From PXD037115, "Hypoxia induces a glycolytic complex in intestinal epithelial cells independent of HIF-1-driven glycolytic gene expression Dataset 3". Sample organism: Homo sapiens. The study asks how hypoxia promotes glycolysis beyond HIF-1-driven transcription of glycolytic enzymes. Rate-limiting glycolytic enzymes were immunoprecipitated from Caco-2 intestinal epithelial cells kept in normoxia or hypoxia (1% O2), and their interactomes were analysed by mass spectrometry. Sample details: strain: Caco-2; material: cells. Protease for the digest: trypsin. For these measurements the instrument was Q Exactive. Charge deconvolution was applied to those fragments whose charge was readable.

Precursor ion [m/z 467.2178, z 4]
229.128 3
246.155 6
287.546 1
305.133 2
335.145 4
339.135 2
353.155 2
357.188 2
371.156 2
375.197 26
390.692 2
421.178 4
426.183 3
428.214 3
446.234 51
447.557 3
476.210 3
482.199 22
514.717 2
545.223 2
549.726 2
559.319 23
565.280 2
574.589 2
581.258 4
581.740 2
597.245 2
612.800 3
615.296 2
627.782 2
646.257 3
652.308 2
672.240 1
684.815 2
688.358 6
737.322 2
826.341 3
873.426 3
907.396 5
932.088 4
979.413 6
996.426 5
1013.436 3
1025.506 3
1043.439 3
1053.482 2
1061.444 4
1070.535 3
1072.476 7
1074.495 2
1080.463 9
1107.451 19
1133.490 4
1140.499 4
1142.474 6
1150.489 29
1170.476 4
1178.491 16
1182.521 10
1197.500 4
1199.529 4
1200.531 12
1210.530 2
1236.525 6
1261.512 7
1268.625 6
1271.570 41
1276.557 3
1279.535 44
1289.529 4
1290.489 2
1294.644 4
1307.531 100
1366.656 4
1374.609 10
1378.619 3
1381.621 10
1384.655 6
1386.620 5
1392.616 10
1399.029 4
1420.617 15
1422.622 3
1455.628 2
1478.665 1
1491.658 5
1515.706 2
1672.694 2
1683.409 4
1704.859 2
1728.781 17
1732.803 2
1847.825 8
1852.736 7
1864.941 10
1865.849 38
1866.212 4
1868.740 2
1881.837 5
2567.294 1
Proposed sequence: no confident match